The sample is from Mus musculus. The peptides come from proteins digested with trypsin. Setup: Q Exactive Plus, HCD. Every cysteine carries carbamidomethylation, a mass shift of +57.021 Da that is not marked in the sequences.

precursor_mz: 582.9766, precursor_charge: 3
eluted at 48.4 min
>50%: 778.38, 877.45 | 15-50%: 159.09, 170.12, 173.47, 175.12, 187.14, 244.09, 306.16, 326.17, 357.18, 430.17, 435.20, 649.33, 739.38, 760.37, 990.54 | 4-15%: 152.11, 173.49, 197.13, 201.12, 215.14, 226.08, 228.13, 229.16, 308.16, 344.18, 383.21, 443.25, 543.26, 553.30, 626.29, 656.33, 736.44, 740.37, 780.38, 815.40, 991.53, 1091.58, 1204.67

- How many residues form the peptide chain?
  13 residues in total.

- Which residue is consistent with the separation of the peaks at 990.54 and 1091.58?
  Gap of 101.04 observed, consistent with residue mass 101.05 for threonine (T).

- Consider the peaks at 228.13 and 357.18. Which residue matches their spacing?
  Subtraction gives 129.05, which matches the residue mass of glutamate (E) (129.04).

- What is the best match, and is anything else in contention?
  1. INEWLTLVEK[hydroxyisobutyryl]EMR | very likely

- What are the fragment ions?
  778.38 [y5]; 877.45 [y6]; 649.33 [y4]; 306.16 [y2]; 175.12 [y1]; 760.37 [y5-18]; 159.09 [imm. W]; 435.20 [y3]; 357.18 [b3]; 187.14 [int LT-28]; 990.54 [y7]; 244.09 [int NE]; 739.38 [b6-18]; 326.17 [int EK[hydroxyisobutyryl]-18]; 430.17 [int NEW]; 228.13 [b2]; 1091.58 [y8]; 543.26 [b4]; 344.18 [int EK[hydroxyisobutyryl]]; 215.14 [int LT]; 740.37 [b6-17]; 226.08 [int NE-18]; 443.25 [int VEK[hydroxyisobutyryl]]; 1204.67 [y9]; 197.13 [int LT-18]

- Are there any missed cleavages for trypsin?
  Count: 0.

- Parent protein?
  Cytoplasmic dynein 1 heavy chain 1 (Dync1h1, Q9JHU4), residues 1696 to 1708.

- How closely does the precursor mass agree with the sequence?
  Since the calculated m/z is 582.9747, the error works out to +3.3 ppm.

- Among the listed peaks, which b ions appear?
  b2, b3 and b4.